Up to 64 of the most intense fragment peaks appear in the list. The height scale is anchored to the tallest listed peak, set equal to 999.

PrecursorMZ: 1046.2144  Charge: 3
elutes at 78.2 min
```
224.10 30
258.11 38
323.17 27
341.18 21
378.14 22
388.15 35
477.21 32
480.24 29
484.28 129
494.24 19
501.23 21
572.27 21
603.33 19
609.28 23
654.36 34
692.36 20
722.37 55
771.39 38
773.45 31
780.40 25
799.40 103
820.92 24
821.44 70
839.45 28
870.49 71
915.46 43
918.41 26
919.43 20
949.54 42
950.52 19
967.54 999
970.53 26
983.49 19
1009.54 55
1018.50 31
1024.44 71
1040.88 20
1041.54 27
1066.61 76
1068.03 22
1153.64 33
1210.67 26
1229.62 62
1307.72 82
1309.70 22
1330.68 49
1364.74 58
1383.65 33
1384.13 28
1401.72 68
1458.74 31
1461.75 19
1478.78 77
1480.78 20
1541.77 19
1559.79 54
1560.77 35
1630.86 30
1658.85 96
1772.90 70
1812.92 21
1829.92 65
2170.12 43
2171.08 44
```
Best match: DSQGLAARPLGYTAGTVNGPGSVPPGLDEIVK, almost certain, 99%
Modified residues: none; Monoisotopic mass: 3135.6200 Da; Explained intensity: 79%; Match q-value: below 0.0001; Protein: peptidylprolyl isomerase (FKB9, D8LJL8); Protein positions: 121-152; Observed mass: 3135.621 Da; Residues the ladder does not order: D1-G4, A7-R8, P9-L10, G11-Y12, G26-L27, D28-K32
Explained peaks:
ion	m/z
y5	603.33
y7	773.45
y8	870.49
y9	967.54
y9^2	484.28
y10	1066.61
y11	1153.64
y12	1210.67
y13	1307.72
y13^2	654.36
y14	1364.74
y15	1478.78
b4	388.15
b5	501.23
b6	572.27
b8	799.40
b10	1009.54
b12	1229.62
b13	1330.68
b14	1401.72
b15	1458.74
b16	1559.79
b16^2	780.40
b17	1658.85
b18	1772.90
b19	1829.92
b19^2	915.46
b23	2170.12
y9-H2O	949.54
y9-NH3	950.52
y15-NH3	1461.75
y27-H2O^2	1309.70
b14-H2O^2	692.36
b16-H2O	1541.77
b16-H2O^2	771.39
b17-H2O^2	820.92
b19-NH3	1812.92
b21-H2O^2	983.49
a17	1630.86
PGSV internal	341.18
PPGLD internal	480.24

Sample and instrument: The biological source of the sample is Ectocarpus siliculosus. Sample conditions: strain: Ec32; material: histones from isolated nuclei; extract: acid-extracted histones, SDS-PAGE gel band, protease digest. Proteolytic enzyme: trypsin. Spectra were acquired by HCD fragmentation; the instrument was Q Exactive HF-X.